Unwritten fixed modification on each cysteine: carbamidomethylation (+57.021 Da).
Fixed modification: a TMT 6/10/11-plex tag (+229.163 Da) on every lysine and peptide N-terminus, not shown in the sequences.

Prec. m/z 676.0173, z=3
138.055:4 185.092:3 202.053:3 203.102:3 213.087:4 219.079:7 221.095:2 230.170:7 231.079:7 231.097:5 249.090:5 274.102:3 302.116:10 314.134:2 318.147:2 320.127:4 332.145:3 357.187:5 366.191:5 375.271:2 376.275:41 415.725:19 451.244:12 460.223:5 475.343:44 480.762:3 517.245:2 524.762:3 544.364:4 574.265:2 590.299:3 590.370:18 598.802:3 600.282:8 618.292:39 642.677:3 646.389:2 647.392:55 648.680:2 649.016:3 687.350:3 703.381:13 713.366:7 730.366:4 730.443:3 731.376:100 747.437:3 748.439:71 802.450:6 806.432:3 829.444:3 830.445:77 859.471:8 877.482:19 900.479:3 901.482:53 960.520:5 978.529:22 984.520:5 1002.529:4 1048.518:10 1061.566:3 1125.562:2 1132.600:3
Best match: DDGTIVAM[Oxidation]TETGDVK, 0.99
Theoretical neutral mass: 2025.0342 Da | Protein's organism: Chaetomium thermophilum | Observed mass: 2025.030 Da | Stretches of unproven order: D1-D2
What each peak is: y1 at 376.275; y2 at 475.343; y3 at 590.370; y4 at 647.392; y5 at 748.439; y6 at 877.482; y7 at 978.529; y8 at 1125.562; y9++ at 598.802; b2 at 460.223; b3 at 517.245; b4 at 618.292; b5 at 731.376; b6 at 830.445; b7 at 901.482; b8 at 1048.518; y6-H2O at 859.471; y7-H2O at 960.520; y7-H2O++ at 480.762; y8-CH4SO at 1061.566; y9-CH4SO at 1132.600; b4-H2O at 600.282; b5-H2O at 713.366; b8-CH4SO at 984.520; a4 at 590.299; a5 at 703.381; a6 at 802.450; internal TE-CO at 203.102; internal TE-H2O at 213.087; internal AM[Oxidation] at 219.079; internal M[Oxidation]T-CO at 221.095; internal M[Oxidation]T-H2O at 231.079; internal TE at 231.097; internal M[Oxidation]T at 249.090; internal DGT at 274.102; internal AM[Oxidation]T-H2O at 302.116; internal TET-H2O at 314.134; internal VAM[Oxidation] at 318.147; internal AM[Oxidation]T at 320.127; internal TET at 332.145; whole tag at 230.170

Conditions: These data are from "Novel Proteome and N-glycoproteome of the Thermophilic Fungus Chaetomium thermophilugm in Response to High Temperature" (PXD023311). Sample organism: Thermochaetoides thermophila. Sample conditions: strain: CGMCC 3.17990; material: mycelium; medium: CCM medium; time: 3 days growth; temperature: 30, 50 and 55 °C mixed in one TMT set; fraction: 4. The digestion used trypsin. Mass spectrometer Q Exactive Plus, fragmentation HCD.